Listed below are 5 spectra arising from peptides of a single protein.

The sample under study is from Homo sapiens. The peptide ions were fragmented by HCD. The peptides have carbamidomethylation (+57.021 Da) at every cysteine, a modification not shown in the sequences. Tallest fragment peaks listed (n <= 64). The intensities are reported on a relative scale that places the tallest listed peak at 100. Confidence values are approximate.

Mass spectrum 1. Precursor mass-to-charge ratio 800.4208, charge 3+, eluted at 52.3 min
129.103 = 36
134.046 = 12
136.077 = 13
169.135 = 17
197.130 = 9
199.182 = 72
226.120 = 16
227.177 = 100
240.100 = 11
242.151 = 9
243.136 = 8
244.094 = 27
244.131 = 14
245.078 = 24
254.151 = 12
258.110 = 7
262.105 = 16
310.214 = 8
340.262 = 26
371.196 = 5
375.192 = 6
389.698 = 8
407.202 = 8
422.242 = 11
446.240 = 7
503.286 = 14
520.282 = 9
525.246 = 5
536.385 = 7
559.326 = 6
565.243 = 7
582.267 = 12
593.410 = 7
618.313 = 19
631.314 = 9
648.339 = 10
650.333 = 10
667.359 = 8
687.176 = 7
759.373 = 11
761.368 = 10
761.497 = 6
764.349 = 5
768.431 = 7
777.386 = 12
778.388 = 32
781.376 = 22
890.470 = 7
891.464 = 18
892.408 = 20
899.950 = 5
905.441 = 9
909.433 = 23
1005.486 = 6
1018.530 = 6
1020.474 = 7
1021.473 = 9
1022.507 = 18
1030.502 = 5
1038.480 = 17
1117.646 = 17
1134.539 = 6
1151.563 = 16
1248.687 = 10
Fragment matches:
mz,ion
227.177,b2
199.182,a2
244.094,y2-H2O
340.262,b3
245.078,y2-NH3
909.433,y7
781.376,y6
892.408,y7-NH3
618.313,y5
1117.646,b12
169.135,int(PV-CO)
1038.480,y8
226.120,int(GPA)
1151.563,y9
262.105,y2
503.286,y4
244.131,int(DK)
136.077,imm. Y
254.151,int(PVG)
134.046,y1
422.242,int(PVGPA)
240.100,int(EQ-H2O)
1248.687,b13
242.151,int(LQ)
520.282,int(YDKL)
197.130,int(PV)
243.136,int(LE)
310.214,int(LPV)
593.410,b6
258.110,int(EQ)
1020.474,y8-H2O
536.385,b5
375.192,y3
1134.539,y9-NH3
761.497,b8
371.196,int(LEQ)
1030.502,y19++
525.246,int(PAGGNQ)
764.349,y6-NH3
Peptide call: LILPVGPAGGNQMLEQYDKLQD, 0.99

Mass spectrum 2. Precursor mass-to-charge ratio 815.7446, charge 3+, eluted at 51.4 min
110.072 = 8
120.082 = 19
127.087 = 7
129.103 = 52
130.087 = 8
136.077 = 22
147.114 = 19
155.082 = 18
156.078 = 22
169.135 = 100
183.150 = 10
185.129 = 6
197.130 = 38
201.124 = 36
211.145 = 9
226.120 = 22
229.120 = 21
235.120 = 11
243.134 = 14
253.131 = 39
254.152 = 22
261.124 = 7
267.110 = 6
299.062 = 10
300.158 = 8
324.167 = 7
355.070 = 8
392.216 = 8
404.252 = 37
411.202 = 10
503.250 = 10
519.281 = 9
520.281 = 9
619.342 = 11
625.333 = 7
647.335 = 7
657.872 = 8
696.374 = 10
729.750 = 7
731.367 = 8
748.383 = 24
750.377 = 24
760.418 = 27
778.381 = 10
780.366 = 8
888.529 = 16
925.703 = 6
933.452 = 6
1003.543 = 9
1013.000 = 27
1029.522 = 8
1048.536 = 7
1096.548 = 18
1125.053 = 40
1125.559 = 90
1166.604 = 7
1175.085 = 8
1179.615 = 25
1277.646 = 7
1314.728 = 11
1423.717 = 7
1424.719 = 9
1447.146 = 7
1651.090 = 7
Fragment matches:
mz,ion
169.135,a2
1125.559,y21++ M+1
129.103,y1-H2O
1125.053,y21++
197.130,b2
404.252,y4
760.418,y7
254.152,b3
226.120,int(GPA)
136.077,imm. Y
147.114,y1
1096.548,y20++
888.529,y8
778.381,b9
1003.543,y9
1424.719,y12 M+1
520.281,int(YDKL)
519.281,y5
731.367,y20+++
130.087,y1-NH3
647.335,y6
324.167,y6++
1277.646,y11-NH3
1166.604,y10
1423.717,y12
Peptide call: PVGPAGGNQMLEQYDKLQDGSIK, 0.99

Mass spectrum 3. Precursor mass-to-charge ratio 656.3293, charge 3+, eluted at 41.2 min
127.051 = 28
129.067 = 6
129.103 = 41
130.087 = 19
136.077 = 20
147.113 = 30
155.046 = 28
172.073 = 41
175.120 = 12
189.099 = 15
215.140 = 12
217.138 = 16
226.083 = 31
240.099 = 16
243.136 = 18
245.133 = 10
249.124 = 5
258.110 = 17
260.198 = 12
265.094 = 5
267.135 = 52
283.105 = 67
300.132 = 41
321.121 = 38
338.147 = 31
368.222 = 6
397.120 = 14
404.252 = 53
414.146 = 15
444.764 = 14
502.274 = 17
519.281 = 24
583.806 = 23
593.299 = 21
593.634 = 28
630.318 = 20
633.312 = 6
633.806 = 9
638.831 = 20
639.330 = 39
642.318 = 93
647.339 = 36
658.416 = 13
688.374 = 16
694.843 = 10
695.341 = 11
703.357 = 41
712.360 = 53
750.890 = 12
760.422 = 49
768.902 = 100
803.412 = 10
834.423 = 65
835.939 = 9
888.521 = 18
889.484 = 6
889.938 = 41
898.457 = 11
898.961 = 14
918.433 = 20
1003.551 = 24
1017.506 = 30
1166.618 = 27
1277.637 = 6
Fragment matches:
mz,ion
768.902,y13++
283.105,b3-NH3
834.423,y14++
404.252,y4
712.360,y12++
760.422,y7
300.132,b3
889.938,y15-NH3++
129.103,y1-H2O
172.073,b2
703.357,y12-H2O++
639.330,y11-NH3++
647.339,y6
147.113,y1
155.046,b2-NH3
1166.618,y10
519.281,y5
1003.551,y9
583.806,y10++
638.831,y11-H2O++
136.077,imm. Y
630.318,y6-NH3
130.087,y1-NH3
888.521,y8
243.136,int(LE)
502.274,y9++
258.110,int(EQ)
217.138,int(ML-CO)
240.099,int(EQ-H2O)
414.146,b4-NH3
898.961,y15++ M+1
444.764,y8++
260.198,y2
215.140,int(LE-CO)
898.457,y15++
245.133,int(ML)
1277.637,y11-NH3
Peptide call: GNQMLEQYDKLQDGSIK, 0.99

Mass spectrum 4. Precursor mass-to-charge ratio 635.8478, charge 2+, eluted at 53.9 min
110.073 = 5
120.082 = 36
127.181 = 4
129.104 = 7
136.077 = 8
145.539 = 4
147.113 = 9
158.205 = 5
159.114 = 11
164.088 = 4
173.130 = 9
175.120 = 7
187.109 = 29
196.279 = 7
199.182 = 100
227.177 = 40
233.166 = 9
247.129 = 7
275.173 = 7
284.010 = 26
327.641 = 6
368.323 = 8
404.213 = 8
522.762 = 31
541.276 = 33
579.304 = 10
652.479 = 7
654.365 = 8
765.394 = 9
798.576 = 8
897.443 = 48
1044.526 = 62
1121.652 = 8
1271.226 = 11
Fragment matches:
mz,ion
199.182,a2
1044.526,y9
897.443,y8
227.177,b2
120.082,imm. F
541.276,y5
522.762,y9++
579.304,y10++
765.394,y7-NH3
147.113,y1
654.365,y6
404.213,y4
129.104,y1-H2O
275.173,y3
110.073,imm. H
Peptide call: LLFDQLHEGAK, 0.99

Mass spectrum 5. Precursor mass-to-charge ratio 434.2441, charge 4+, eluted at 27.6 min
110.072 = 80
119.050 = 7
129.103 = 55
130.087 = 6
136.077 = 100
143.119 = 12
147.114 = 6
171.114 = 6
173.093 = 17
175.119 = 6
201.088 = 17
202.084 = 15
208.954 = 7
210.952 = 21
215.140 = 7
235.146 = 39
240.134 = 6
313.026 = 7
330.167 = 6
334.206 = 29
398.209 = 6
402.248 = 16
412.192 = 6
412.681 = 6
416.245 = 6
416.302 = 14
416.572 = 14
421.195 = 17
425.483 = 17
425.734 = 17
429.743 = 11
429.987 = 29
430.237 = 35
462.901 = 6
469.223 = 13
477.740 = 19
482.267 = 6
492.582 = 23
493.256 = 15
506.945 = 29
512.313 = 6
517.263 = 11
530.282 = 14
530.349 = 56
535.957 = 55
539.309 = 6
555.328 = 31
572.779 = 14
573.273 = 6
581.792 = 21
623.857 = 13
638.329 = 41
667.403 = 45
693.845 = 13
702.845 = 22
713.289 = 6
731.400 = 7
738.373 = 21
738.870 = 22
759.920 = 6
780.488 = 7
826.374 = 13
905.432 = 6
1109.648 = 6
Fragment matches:
mz,ion
110.072,imm. H
530.349,y4
535.957,y15+++
129.103,y1-H2O
667.403,y5
430.237,parent-NH3++++ M+1
555.328,y9++
334.206,y5++
429.987,parent-NH3++++
506.945,y14+++
477.740,b10++
421.195,b9++
202.084,int(SGG)
416.302,y3
623.857,y10++
469.223,b10-NH3++
429.743,parent-H2O++++
731.400,y13++
780.488,y6
147.114,y1
416.245,y10+++
759.920,y14++
412.192,b9-H2O++
412.681,b9-NH3++
1109.648,y9
130.087,y1-NH3
330.167,int(SEL)
Peptide call: KSGGASHSELIHNLRK, 0.99

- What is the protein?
  Protein-L-isoaspartate(D-aspartate) O-methyltransferase (PCMT1, P22061).

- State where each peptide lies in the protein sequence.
  KSGGASHSELIHNLRK (4-19), LLFDQLHEGAK (71-81), LILPVGPAGGNQMLEQYDKLQD (179-200), PVGPAGGNQMLEQYDKLQDGSIK (182-204), GNQMLEQYDKLQDGSIK (188-204).

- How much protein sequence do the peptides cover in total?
  They cover 53 of 227 residues (23%).